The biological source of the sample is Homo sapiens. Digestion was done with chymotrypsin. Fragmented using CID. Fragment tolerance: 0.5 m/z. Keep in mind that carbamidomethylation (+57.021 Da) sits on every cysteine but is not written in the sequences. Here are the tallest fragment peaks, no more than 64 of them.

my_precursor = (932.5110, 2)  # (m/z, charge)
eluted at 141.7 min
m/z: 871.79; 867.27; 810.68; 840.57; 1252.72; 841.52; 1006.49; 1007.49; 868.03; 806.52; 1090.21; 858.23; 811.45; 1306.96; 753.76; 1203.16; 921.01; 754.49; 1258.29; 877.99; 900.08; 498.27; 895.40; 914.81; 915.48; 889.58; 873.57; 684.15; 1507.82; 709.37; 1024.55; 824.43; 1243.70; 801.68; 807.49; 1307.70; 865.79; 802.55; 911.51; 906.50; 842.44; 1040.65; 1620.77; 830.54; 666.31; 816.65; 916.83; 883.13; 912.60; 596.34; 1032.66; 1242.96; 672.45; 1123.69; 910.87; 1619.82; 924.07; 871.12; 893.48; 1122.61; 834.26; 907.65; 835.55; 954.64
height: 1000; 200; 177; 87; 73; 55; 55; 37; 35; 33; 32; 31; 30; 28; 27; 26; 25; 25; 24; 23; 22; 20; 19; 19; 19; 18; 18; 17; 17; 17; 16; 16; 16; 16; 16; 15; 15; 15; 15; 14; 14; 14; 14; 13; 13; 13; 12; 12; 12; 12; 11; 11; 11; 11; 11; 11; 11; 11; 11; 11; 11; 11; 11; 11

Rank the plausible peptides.
(-17.03)-QASDLPASASLPAKADLLL [secure]

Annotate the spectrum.
y8 = 840.57 | b5 = 498.27 | b17++ = 810.68 | b18++ = 867.27 | y13-NH3 = 1252.72 | b9-H2O = 806.52 | b11-H2O = 1006.49